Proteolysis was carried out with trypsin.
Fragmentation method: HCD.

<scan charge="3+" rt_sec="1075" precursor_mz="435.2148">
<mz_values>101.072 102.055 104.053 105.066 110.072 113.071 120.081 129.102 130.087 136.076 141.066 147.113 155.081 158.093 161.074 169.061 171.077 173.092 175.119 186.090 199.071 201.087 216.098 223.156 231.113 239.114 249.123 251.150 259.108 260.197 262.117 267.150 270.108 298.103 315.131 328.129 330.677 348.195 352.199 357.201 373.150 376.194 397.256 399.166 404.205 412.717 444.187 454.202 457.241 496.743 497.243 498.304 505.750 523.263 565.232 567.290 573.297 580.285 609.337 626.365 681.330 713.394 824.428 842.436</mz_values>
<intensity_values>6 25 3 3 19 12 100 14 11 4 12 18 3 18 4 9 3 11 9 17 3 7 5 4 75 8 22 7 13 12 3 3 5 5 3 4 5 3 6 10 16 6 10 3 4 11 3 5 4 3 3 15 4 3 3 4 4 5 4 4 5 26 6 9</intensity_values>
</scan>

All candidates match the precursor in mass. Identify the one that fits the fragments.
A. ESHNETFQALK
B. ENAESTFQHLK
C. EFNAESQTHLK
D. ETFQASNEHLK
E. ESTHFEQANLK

Answer C: EFNAESQTHLK.

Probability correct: 0.99
Ions assigned: 147.113 (y(1)); 260.197 (y(2)); 397.256 (y(3)); 498.304 (y(4)); 626.365 (y(5)); 713.394 (y(6)); 357.201 (y(6)^2); 842.436 (y(7)); 457.241 (y(8)^2); 129.102 (y(1)-H2O); 130.087 (y(1)-NH3); 609.337 (y(5)-NH3); 348.195 (y(6)-H2O^2); 824.428 (y(7)-H2O); 412.717 (y(7)-H2O^2); 505.750 (y(9)-NH3^2); 259.108 (b(2)-H2O); 373.150 (b(3)-H2O); 444.187 (b(4)-H2O); 102.055 (a(1)); 249.123 (a(2)); 173.092 (int AE-CO); 201.087 (int AE); 216.098 (int SQ); 223.156 (int HL-CO); 239.114 (int TH); 251.150 (int HL); 262.117 (int FN); 315.131 (int NAE); 352.199 (int THL); 454.202 (int SQTH); 101.072 (imm(Q)); 110.072 (imm(H)); 120.081 (imm(F))
Probable second peptide in the scan: GMTGFGSGR (2+), giving 175.119 (y(1)); 376.194 (y(4)); 523.263 (y(5)); 580.285 (y(6)); 681.330 (y(7))